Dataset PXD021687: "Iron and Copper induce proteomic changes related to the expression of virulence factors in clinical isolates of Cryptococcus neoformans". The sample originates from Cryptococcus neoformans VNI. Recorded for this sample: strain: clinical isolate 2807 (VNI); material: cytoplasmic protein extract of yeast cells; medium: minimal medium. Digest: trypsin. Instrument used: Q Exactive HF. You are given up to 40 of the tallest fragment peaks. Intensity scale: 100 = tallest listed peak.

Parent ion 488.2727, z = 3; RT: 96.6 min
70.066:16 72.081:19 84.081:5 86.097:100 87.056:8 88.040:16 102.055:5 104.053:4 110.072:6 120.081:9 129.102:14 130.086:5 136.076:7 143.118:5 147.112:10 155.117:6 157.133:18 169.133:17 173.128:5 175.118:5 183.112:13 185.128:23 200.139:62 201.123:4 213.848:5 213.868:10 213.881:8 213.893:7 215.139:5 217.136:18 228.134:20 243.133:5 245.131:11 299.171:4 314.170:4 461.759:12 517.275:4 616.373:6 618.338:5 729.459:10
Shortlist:
1. NLALEPLHELWK (confidence 90%)
Calculated monoisotopic mass: 1461.7980 Da | Intensity explained: 64% | Bonds covered: 4 of 11 | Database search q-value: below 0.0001 | Protein: Capsular associated protein (CNAG_00600, J9VM07) | Residues whose order the peaks leave open: N1-L2, L4-E5, P6-W11
Matched peaks:
147.112 → y1
461.759 → y7++
618.338 → y10++
228.134 → b2
299.171 → b3
129.102 → y1-H2O
130.086 → y1-NH3
517.275 → y8-H2O++
87.056 → a1
200.139 → a2
157.133 → int(LA-CO)
185.128 → int(LA)
215.139 → int(LE-CO)
243.133 → int(LE)
314.170 → int(ALE)
70.066 → immonium P
84.081 → immonium K-NH3
86.097 → immonium L/I
102.055 → immonium E
110.072 → immonium H